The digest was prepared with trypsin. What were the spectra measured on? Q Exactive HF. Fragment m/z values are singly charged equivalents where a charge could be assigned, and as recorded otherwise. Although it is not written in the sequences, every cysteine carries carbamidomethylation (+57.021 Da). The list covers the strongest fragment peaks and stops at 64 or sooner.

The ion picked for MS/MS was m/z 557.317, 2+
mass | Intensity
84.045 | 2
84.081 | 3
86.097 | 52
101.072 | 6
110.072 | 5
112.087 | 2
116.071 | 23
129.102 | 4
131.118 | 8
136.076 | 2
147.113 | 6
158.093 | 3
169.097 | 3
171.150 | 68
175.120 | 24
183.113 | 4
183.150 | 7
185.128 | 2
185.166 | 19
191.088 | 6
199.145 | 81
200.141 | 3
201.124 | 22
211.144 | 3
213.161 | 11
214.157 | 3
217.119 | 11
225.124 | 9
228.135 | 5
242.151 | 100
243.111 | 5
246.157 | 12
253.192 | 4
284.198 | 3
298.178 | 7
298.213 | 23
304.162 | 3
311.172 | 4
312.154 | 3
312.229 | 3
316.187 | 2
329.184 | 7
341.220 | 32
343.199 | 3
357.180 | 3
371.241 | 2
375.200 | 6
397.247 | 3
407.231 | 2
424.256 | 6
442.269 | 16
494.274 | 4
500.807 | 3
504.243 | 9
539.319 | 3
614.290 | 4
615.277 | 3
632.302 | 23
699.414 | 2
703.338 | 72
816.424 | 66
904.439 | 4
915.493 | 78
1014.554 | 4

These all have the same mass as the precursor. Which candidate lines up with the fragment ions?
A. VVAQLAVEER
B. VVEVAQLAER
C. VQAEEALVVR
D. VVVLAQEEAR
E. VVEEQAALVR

Option D.

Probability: 99%
Assignments: [(199.145, "b2"), (915.493, "y8"), (703.338, "y6"), (171.150, "a2"), (816.424, "y7"), (86.097, "immonium L/I"), (175.120, "y1"), (632.302, "y5"), (298.213, "b3"), (185.166, "int VL-CO"), (246.157, "y2"), (213.161, "int VL"), (504.243, "y4"), (375.200, "y3"), (101.072, "immonium Q"), (1014.554, "y9"), (614.290, "y5-H2O"), (312.229, "int VVL"), (284.198, "int VLA"), (615.277, "y5-NH3"), (158.093, "y1-NH3"), (84.045, "immonium E-H2O"), (112.087, "immonium R-NH3"), (185.128, "int LA")]